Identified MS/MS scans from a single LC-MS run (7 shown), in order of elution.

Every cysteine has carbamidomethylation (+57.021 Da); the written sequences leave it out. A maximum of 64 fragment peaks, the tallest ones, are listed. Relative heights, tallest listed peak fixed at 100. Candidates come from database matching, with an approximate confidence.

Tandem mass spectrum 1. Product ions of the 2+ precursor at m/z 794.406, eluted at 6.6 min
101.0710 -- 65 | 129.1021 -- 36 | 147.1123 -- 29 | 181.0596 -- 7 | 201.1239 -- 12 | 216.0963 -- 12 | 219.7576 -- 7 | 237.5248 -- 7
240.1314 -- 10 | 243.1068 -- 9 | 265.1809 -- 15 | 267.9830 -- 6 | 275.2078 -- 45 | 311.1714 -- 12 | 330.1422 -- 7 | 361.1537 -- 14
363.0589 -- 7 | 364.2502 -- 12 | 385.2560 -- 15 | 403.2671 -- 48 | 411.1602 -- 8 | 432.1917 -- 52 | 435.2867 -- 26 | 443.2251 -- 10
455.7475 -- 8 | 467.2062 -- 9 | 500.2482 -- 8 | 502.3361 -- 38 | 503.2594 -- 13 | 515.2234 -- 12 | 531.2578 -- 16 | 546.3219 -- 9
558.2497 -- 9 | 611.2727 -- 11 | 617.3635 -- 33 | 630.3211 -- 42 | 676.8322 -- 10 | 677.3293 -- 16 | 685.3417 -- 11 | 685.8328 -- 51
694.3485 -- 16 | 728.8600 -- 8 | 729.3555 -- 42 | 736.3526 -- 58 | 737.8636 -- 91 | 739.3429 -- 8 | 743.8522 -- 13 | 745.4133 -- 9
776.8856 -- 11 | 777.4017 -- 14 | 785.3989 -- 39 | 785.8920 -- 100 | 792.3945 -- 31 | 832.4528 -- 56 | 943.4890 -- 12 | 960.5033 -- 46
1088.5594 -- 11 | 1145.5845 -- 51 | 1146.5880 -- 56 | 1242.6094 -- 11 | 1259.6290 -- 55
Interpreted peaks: 147.1123 is y1 +K, 275.2078 is y2 +K, 403.2671 is y3 +Q, 502.3361 is y4 +V, 617.3635 is y5 +D, 745.4133 is y6 +Q, 832.4528 is y7 +S, 960.5033 is y8 +Q, 1088.5594 is y9 +Q, 1145.5845 is y10 +G, 1259.6290 is y11 +N, 630.3211 is y11++, 694.3485 is y12++ +Q, 737.8636 is y13++ +S, 201.1239 is b2 +IS, 443.2251 is b4 +QN, 500.2482 is b5 +G, 129.1021 is y1-H2O, 385.2560 is y3-H2O, 943.4890 is y8-NH3, 1242.6094 is y11-NH3, 685.3417 is y12-H2O++, 685.8328 is y12-NH3++, 728.8600 is y13-H2O++, 729.3555 is y13-NH3++, 311.1714 is b3-H2O, 611.2727 is b6-NH3, 739.3429 is b7-NH3, 785.3989 is prec-H2O++, 785.8920 is prec-NH3++, 216.0963 is int(SQ), 243.1068 is int(QN), 330.1422 is int(SQN), 101.0710 is imm. Q, 1146.5880 is y10 iso1
Best candidate: ISQNGQQSQDVQKK 0.99
Elemental formula: C64H110N22O25 | Explained intensity: 73% | Bonds covered: 13 of 13 | Taxon: Homo sapiens | Precursor neutral mass: 1586.797 Da

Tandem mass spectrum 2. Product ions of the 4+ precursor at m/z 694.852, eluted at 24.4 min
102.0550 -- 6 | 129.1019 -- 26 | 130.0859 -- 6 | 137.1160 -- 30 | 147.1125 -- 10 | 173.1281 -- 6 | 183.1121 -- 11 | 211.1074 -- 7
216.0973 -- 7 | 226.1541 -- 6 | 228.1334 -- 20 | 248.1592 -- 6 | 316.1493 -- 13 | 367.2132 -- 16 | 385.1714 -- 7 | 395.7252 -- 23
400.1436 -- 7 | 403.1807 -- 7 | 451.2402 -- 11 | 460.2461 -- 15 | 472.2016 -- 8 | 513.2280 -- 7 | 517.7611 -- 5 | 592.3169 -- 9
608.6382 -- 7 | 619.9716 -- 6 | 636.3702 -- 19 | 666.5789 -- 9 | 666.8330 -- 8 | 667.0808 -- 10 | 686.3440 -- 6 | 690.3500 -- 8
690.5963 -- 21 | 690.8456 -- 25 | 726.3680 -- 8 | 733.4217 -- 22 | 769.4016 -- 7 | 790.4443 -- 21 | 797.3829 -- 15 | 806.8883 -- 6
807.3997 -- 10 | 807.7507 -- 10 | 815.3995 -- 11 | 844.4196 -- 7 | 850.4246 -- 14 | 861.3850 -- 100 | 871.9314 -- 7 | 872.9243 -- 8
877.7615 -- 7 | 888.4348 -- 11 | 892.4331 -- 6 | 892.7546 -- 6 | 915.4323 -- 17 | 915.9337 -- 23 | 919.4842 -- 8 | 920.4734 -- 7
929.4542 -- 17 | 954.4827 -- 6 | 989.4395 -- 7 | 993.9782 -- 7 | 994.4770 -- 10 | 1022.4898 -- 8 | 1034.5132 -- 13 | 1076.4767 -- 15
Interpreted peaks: 147.1125 is y1 +K, 248.1592 is y2 +T, 636.3702 is y5 +PKY, 733.4217 is y6 +P, 367.2132 is y6++, 790.4443 is y7 +G, 395.7252 is y7++, 919.4842 is y8 +E, 460.2461 is y8++, 1034.5132 is y9 +D, 517.7611 is y9++, 797.3829 is y14++, 726.3680 is y19+++, 850.4246 is y22+++ +EDK, 888.4348 is y23+++ +N, 666.5789 is y23++++, 228.1334 is b2 +LN, 472.2016 is b4 +ED, 954.4827 is b8, 592.3169 is b10++ +TK, 815.3995 is b14++, 929.4542 is b16++ +LD, 619.9716 is b16+++, 993.9782 is b17++ +E, 1022.4898 is b18++ +G, 129.1019 is y1-H2O, 130.0859 is y1-NH3, 451.2402 is y8-H2O++, 211.1074 is b2-NH3, 806.8883 is b14-NH3++, 690.3500 is prec-H2O++++, 690.5963 is prec-NH3++++, 226.1541 is int(KP), 102.0550 is imm. E, 666.8330 is y23++++ iso1, 667.0808 is y23++++ iso2, 690.8456 is prec-NH3++++ iso1, 994.4770 is b17++ iso1
Best candidate: LNEDKPKETKSEETLDEGPPKYTK 0.99
Elemental formula: C120H194N30O45 | Explained intensity: 57% | Bonds covered: 14 of 23 | Taxon: Homo sapiens | Precursor neutral mass: 2775.379 Da

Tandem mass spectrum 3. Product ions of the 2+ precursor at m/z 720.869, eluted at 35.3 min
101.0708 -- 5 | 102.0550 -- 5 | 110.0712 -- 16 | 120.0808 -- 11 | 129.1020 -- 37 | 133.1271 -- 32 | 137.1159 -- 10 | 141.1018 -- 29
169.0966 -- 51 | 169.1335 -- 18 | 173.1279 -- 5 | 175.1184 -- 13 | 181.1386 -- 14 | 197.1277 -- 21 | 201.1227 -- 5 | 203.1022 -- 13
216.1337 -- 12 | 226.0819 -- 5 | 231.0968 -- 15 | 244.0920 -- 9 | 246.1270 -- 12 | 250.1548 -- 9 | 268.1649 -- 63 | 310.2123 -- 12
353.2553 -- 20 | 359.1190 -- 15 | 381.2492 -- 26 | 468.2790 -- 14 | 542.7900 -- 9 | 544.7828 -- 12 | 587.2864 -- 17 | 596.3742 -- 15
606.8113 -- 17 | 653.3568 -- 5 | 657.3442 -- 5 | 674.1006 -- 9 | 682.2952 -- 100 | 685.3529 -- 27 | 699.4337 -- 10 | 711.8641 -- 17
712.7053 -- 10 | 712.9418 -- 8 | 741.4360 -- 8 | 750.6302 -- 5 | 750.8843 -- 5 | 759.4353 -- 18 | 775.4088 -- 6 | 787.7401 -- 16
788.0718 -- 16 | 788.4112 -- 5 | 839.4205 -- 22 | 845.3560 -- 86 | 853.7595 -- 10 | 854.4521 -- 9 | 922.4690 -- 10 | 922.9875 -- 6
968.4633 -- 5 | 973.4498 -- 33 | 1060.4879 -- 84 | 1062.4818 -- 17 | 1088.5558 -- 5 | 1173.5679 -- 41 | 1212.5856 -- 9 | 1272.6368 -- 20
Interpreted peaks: 175.1184 is y1 +R, 682.2952 is y5, 845.3560 is y6 +Y, 973.4498 is y7 +K, 1060.4879 is y8 +S, 1173.5679 is y9 +L, 587.2864 is y9++, 1272.6368 is y10 +V, 685.3529 is y11++ +P, 169.0966 is b2 +AP, 268.1649 is b3 +V, 381.2492 is b4 +L, 468.2790 is b5 +S, 596.3742 is b6 +K, 759.4353 is b7 +Y, 250.1548 is b3-H2O, 741.4360 is b7-H2O, 544.7828 is b10-H2O++, 141.1018 is a2, 353.2553 is a4, 711.8641 is prec-H2O++, 169.1335 is int(PV-CO), 173.1279 is int(LS-CO), 197.1277 is int(PV), 201.1227 is int(LS), 216.1337 is int(SK), 310.2123 is int(PVL)
Best candidate: APVLSKYPYSCR 0.99
Elemental formula: C65H101N17O18S | Explained intensity: 65% | Bonds covered: 8 of 11 | Taxon: Homo sapiens | Precursor neutral mass: 1439.723 Da

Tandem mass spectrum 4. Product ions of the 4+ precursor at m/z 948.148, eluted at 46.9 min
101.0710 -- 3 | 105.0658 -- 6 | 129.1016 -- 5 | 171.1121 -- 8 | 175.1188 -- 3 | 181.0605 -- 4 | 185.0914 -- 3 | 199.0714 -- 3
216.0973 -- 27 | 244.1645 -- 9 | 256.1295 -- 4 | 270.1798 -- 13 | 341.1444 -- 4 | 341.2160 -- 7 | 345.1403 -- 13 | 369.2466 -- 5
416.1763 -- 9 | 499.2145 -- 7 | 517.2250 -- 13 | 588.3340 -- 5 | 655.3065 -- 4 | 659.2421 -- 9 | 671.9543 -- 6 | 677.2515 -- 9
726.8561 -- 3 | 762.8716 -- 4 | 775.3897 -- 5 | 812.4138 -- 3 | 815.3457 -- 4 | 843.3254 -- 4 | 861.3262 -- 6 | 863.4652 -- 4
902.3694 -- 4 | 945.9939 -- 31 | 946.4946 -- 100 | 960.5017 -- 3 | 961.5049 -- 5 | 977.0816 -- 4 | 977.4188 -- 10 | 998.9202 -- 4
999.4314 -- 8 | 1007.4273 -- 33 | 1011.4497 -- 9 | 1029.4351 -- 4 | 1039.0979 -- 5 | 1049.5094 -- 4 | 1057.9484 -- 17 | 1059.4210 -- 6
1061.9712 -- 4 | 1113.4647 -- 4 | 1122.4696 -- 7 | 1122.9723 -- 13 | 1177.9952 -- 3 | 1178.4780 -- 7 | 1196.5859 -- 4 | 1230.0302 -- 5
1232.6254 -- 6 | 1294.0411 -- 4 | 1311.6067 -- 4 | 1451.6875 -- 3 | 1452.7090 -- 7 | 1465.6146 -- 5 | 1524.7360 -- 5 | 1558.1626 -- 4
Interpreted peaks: 244.1645 is y2 +PK, 588.3340 is y5 +SEK, 863.4652 is y7 +FQ, 1049.5094 is y9 +GE, 1196.5859 is y10 +F, 1311.6067 is y11 +D, 1007.4273 is y17++, 671.9543 is y17+++, 1057.9484 is y18++ +T, 1122.4696 is y19++ +E, 1230.0302 is y21++ +SQ, 1294.0411 is y23++ +GA, 977.0816 is y27+++, 216.0973 is b2 +SQ, 345.1403 is b3 +E, 416.1763 is b4 +A, 517.2250 is b5 +T, 677.2515 is b6 +C, 861.3262 is b8 +PS, 1029.4351 is b10 +PA, 129.1016 is y1-H2O, 998.9202 is y17-NH3++, 1113.4647 is y19-H2O++, 1177.9952 is y20-NH3++, 199.0714 is b2-NH3, 499.2145 is b5-H2O, 659.2421 is b6-H2O, 843.3254 is b8-H2O, 185.0914 is int(PS), 256.1295 is int(SPA), 341.1444 is int(PNE), 101.0710 is imm. Q, 977.4188 is y27+++ iso1, 1122.9723 is y19++ iso1
Best candidate: SQEATCPSPASSGASQETPNECSDDFGEFQSEKPK 0.99
Elemental formula: C154H233N43O65S2 | Explained intensity: 48% | Bonds covered: 18 of 34 | Taxon: Homo sapiens | Precursor neutral mass: 3788.563 Da

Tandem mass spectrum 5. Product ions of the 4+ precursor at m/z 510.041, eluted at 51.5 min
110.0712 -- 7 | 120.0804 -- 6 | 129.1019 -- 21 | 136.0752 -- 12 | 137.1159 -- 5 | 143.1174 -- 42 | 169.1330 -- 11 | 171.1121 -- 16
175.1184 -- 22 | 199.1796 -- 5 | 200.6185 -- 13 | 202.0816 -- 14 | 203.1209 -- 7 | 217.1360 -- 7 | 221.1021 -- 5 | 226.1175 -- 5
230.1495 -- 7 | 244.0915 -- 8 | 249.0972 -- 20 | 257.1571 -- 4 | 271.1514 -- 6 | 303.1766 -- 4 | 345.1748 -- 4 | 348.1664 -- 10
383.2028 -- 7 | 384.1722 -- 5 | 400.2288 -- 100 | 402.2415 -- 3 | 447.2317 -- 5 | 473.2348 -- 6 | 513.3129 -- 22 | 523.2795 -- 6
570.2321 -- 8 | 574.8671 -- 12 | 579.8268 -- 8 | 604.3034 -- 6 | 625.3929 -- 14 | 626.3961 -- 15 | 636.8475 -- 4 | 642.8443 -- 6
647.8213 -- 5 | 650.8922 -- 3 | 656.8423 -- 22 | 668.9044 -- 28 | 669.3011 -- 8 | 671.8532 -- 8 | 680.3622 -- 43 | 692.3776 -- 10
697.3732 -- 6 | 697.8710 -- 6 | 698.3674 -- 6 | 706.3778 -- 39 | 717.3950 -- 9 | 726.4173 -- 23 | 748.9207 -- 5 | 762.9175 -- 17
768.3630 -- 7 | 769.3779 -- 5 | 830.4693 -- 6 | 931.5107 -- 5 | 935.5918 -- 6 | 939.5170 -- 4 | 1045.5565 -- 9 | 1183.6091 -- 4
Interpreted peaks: 175.1184 is y1 +R, 303.1766 is y2 +Q, 400.2288 is y3 +P, 200.6185 is y3++, 513.3129 is y4 +L, 257.1571 is y4++, 626.3961 is y5 +I, 935.5918 is y8 +PLV, 574.8671 is y10++ +GR, 625.3929 is y11++ +T, 668.9044 is y12++ +S, 726.4173 is y13++ +D, 230.1495 is b2 +TK, 345.1748 is b3 +D, 473.2348 is b4 +Q, 656.8423 is b12++, 706.3778 is b13++ +V, 762.9175 is b14++ +I, 383.2028 is y3-NH3, 697.3732 is b13-H2O++, 697.8710 is b13-NH3++, 226.1175 is int(PQ), 244.0915 is int(DQ), 698.3674 is b13-NH3++ iso1
Best candidate: TKDQLDSTGRPLVILPQR 0.99
Elemental formula: C88H153N27O28 | Explained intensity: 51% | Bonds covered: 14 of 17 | Taxon: Homo sapiens | Precursor neutral mass: 2036.135 Da

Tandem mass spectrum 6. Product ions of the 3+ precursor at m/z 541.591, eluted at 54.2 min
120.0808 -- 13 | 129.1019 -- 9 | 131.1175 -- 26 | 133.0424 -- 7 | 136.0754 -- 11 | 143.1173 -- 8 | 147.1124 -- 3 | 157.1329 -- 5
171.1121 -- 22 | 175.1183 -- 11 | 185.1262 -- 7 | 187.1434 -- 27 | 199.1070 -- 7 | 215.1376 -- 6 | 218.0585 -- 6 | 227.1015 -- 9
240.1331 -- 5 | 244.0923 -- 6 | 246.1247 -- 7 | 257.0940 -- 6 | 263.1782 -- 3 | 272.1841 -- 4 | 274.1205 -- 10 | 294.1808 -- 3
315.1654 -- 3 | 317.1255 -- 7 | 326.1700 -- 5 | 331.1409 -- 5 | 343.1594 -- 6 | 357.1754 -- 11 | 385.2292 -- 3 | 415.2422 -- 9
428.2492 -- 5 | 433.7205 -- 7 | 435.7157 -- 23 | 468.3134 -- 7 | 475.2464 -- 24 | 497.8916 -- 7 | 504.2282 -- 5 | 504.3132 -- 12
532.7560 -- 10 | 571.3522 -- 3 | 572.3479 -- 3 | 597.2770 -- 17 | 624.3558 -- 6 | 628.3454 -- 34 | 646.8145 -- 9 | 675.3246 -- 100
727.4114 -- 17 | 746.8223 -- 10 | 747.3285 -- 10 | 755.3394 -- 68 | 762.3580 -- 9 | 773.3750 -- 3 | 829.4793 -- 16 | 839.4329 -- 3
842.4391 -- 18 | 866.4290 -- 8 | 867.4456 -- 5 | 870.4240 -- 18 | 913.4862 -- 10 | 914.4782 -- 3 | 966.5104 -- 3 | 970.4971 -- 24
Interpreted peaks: 175.1183 is y1 +R, 475.2464 is y8++, 532.7560 is y9++ +D, 597.2770 is y10++ +E, 646.8145 is y11++ +V, 675.3246 is y12++ +G, 755.3394 is y13++ +C, 274.1205 is b2 +IC, 331.1409 is b3 +G, 415.2422 is y3-NH3, 762.3580 is y6-NH3, 746.8223 is y13-NH3++, 246.1247 is a2, 317.1255 is int(CGV), 133.0424 is imm. C(cam), 747.3285 is y13-NH3++ iso1
Best candidate: ICGVEDAVSEMTRR 0.99
Elemental formula: C64H111N21O24S2 | Explained intensity: 41% | Bonds covered: 7 of 13 | Taxon: Homo sapiens | Precursor neutral mass: 1621.751 Da

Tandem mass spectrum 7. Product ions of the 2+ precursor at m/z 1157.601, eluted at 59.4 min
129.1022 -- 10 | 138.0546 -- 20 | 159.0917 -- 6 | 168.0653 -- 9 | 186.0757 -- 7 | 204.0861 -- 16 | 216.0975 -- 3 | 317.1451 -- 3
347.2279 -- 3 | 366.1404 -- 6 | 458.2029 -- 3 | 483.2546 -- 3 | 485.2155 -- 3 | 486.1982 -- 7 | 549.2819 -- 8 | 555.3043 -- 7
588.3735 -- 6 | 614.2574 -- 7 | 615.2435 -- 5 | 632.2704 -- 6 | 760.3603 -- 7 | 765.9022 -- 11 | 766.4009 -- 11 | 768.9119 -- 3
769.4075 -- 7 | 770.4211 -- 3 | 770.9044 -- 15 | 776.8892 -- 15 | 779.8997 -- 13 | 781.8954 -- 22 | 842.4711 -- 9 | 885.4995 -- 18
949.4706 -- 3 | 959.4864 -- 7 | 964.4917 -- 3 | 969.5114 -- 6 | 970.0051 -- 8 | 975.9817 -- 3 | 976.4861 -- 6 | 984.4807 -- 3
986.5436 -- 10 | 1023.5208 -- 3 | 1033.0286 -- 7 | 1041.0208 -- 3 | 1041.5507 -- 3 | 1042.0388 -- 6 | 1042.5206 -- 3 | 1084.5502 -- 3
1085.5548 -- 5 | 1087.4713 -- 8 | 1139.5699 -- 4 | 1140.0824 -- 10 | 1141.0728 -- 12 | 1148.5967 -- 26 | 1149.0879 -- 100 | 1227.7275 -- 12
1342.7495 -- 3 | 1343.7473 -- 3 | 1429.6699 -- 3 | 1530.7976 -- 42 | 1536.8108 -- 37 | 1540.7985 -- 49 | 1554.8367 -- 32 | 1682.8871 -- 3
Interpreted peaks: 347.2279 is y3 +LSK, 588.3735 is y5 +QL, 885.4995 is y8 +PAE, 986.5436 is y9 +T, 1227.7275 is y11 +LK, 1342.7495 is y12 +D, 1554.8367 is y14 +PD, 216.0975 is b2 +QS, 317.1451 is b3 +T, 632.2704 is b5 +WE, 760.3603 is b6 +K, 1087.4713 is b9 +PDD, 1429.6699 is b12 +LKT, 984.4807 is b17++, 1041.0208 is b18++ +L, 1084.5502 is b19++ +S, 129.1022 is y1-H2O, 969.5114 is y9-NH3, 1536.8108 is y14-H2O, 768.9119 is y14-H2O++, 769.4075 is y14-NH3++, 1041.5507 is y18-NH3++, 485.2155 is b4-H2O, 486.1982 is b4-NH3, 614.2574 is b5-H2O, 615.2435 is b5-NH3, 975.9817 is b17-NH3++, 1148.5967 is prec-H2O++, 1149.0879 is prec-NH3++, 159.0917 is imm. W, 976.4861 is b17-NH3++ iso1, 1343.7473 is y12 iso1
Best candidate: QSTWEKPDDLKTPAEQLLSK 0.99
Elemental formula: C102H164N26O35 | Explained intensity: 51% | Bonds covered: 12 of 19 | Taxon: Homo sapiens | Precursor neutral mass: 2313.187 Da

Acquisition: Sample origin: Homo sapiens. Recorded for this sample: extract: whole proteome; method: triplex SILAC (light/medium/heavy), basic reversed-phase fractionation, Q Exactive; silac mix: light lenalidomide 1 uM, medium lenalidomide 10 uM, heavy DMSO; fraction: 07. Proteolytic enzyme: trypsin. For these spectra the fragmentation method was HCD.